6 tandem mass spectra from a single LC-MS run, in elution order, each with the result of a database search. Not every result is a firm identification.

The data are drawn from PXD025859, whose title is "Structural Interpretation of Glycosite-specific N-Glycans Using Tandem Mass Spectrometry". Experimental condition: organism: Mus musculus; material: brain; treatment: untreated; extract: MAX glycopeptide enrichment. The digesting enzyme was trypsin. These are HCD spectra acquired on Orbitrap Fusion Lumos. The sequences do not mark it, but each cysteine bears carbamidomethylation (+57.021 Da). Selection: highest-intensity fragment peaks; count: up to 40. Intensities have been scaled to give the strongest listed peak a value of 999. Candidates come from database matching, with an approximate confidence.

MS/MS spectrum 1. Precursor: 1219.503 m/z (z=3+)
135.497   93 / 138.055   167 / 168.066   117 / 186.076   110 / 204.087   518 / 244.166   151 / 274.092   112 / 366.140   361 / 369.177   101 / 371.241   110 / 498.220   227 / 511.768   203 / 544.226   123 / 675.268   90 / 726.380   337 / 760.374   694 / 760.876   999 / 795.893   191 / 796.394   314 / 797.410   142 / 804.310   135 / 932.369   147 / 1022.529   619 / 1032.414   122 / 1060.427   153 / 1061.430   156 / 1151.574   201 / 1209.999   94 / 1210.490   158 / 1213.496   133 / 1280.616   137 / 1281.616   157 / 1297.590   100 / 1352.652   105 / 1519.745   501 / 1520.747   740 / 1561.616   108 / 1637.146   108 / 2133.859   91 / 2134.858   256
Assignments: 1637.146 = y29^2+; 1213.496 = p-18^3+
Rank 1: AVNVSEESEWTEN[Deamidated]SFQGGQEDGGDDKETHGECK
Chance of being right: 10%
Competing matches: AVNVSEESEWTENSFQGGQ[Deamidated]EDGGDDKETHGECK [5%]; AVNVSEESEWTENSFQ[Deamidated]GGQEDGGDDKETHGECK [5%]
Localization is not certain.

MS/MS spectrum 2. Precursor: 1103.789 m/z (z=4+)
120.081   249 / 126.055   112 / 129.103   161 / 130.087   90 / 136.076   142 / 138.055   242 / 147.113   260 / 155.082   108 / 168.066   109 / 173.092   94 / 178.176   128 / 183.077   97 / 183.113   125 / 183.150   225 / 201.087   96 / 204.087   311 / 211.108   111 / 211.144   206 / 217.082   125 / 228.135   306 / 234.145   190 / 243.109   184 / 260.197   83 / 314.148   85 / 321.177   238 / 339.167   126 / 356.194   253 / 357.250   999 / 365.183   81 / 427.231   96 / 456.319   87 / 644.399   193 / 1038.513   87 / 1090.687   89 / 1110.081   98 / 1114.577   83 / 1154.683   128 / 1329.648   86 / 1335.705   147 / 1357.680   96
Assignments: 147.113 = y1 +K; 260.197 = y2 +L; 357.250 = y3 +P; 456.319 = y4 +V; 1154.683 = y10; 1038.513 = y18^2+; 228.135 = b2 +LN; 356.194 = b3 +Q; 427.231 = b4 +A; 129.103 = y1-18; 130.087 = y1-17; 1090.687 = y10-64; 211.108 = b2-17; 339.167 = b3-17; 1335.705 = b13-17; 155.082 = PG internal; 173.092 = AT internal; 183.150 = PI-28 internal; 211.144 = PI internal; 217.082 = SE internal; 243.109 = NQ internal; 314.148 = NQA internal; 120.081 = F immonium; 136.076 = Y immonium
Rank 1: LNQATVTSNRPGLFYGQCSEICGSN[Deamidated]HSFMPIVLEM[Oxidation]VPLK
Chance of being right: 35%
Competing matches: LNQATVTSN[Deamidated]RPGLFYGQCSEICGSNHSFMPIVLEM[Oxidation]VPLK [5%]; LNQATVTSNRPGLFYGQ[Deamidated]CSEICGSNHSFMPIVLEM[Oxidation]VPLK [5%]
Localization is not certain.

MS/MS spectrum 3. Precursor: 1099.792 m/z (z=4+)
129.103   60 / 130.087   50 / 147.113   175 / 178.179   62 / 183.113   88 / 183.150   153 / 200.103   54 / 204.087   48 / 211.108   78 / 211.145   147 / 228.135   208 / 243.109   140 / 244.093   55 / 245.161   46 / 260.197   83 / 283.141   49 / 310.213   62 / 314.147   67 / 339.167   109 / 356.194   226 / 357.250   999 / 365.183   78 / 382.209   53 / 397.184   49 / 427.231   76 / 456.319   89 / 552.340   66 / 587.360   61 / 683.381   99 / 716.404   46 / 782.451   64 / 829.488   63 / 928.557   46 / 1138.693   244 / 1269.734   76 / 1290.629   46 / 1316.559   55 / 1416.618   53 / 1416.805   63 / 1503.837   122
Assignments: 147.113 = y1 +K; 260.197 = y2 +L; 357.250 = y3 +P; 456.319 = y4 +V; 587.360 = y5 +M; 716.404 = y6 +E; 829.488 = y7 +L; 928.557 = y8 +V; 1138.693 = y10 +PI; 1269.734 = y11 +M; 1416.805 = y12 +F; 1503.837 = y13 +S; 228.135 = b2 +LN; 356.194 = b3 +Q; 427.231 = b4 +A; 129.103 = y1-18; 130.087 = y1-17; 211.108 = b2-17; 339.167 = b3-17; 183.150 = PI-28 internal; 200.103 = QA internal; 211.145 = PI internal; 243.109 = NQ internal; 310.213 = PIV internal; 314.147 = NQA internal; 552.340 = PIVLE internal; 683.381 = PIVLEM internal
Rank 1: LNQATVTSN[Deamidated]RPGLFYGQCSEICGSNHSFMPIVLEMVPLK
Chance of being right: 25%
Competing matches: LNQATVTSNRPGLFYGQCSEICGSN[Deamidated]HSFMPIVLEMVPLK [20%]; LNQATVTSNRPGLFYGQCSEICGSNHSFMPIVLEMVPLK isolated at M+1 [15%]; LNQATVTSNRPGLFYGQ[Deamidated]CSEICGSNHSFMPIVLEMVPLK [15%]

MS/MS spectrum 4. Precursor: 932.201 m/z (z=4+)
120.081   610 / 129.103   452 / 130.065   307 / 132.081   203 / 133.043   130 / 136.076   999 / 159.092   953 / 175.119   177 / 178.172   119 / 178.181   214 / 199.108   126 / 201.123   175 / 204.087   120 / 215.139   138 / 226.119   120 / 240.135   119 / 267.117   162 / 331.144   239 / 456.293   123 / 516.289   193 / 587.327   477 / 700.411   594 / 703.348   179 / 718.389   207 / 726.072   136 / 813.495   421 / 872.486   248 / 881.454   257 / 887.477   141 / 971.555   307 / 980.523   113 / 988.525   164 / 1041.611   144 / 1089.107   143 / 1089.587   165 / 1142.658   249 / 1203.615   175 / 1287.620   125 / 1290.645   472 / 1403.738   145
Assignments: 175.119 = y1 +R; 516.289 = y4 +NNL; 587.327 = y5 +A; 700.411 = y6 +I; 813.495 = y7 +I; 1041.611 = y9 +DI; 1142.658 = y10 +T; 215.139 = a2; 120.081 = F immonium; 133.043 = C(cam) immonium; 136.076 = Y immonium
Rank 1: EIYCHMTCATDTN[Deamidated]NIQVVFDAVTDIIIANNLR
Chance of being right: 20%
Competing matches: EIYCHMTCATDTNN[Deamidated]IQVVFDAVTDIIIANNLR [20%]; EIYCHMTCATDTNNIQ[Deamidated]VVFDAVTDIIIANNLR [10%]; EIYCHMTCATDTNNIQVVFDAVTDIIIANNLR isolated at M+1 [5%]

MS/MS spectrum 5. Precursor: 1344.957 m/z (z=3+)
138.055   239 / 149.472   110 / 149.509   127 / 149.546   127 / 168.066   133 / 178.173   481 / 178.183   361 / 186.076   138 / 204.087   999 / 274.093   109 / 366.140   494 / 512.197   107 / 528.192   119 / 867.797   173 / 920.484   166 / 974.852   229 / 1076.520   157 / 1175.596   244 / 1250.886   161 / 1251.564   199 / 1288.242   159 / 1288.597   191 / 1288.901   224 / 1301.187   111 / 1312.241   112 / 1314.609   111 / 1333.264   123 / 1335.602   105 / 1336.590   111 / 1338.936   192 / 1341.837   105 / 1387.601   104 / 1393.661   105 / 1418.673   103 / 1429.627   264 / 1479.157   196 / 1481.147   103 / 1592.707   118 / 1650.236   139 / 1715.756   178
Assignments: 920.484 = y8; 1429.627 = y27^2+; 1479.157 = y28^2+ +V; 1650.236 = y31^2+ +DQV; 1288.242 = y36^3+; 1076.520 = b10; 1175.596 = b11 +V; 1592.707 = b31^2+; 1338.936 = p-18^3+
Rank 1: GILGYTEDQVVSCDFN[Ammonia-loss]SNSHSSTFDAGAGIALNDNFVK
Chance of being right: 15%
Competing matches: GILGYTEDQVVSCDFNSN[Ammonia-loss]SHSSTFDAGAGIALNDNFVK [15%]
Localization is not certain.

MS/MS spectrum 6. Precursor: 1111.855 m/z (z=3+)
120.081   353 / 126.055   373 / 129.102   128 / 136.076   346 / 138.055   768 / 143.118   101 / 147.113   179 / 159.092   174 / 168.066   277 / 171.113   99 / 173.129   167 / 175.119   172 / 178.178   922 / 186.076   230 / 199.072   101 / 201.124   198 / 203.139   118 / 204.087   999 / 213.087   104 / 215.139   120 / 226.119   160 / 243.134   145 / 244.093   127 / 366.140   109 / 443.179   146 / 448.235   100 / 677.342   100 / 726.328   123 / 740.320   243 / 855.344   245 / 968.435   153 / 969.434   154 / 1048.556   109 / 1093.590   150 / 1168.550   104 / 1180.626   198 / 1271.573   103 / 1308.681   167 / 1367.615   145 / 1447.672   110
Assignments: 147.113 = y1 +K; 855.344 = y9; 968.435 = y10 +L; 1168.550 = y12 +SL; 740.320 = b7; 129.102 = y1-18; 120.081 = F immonium; 136.076 = Y immonium; 969.434 = y10 isotope
Rank 1: LAYSSAM[Oxidation]LSSAESSLDFSQSSSLLN[Deamidated]GGSGGDYK
Chance of being right: 35%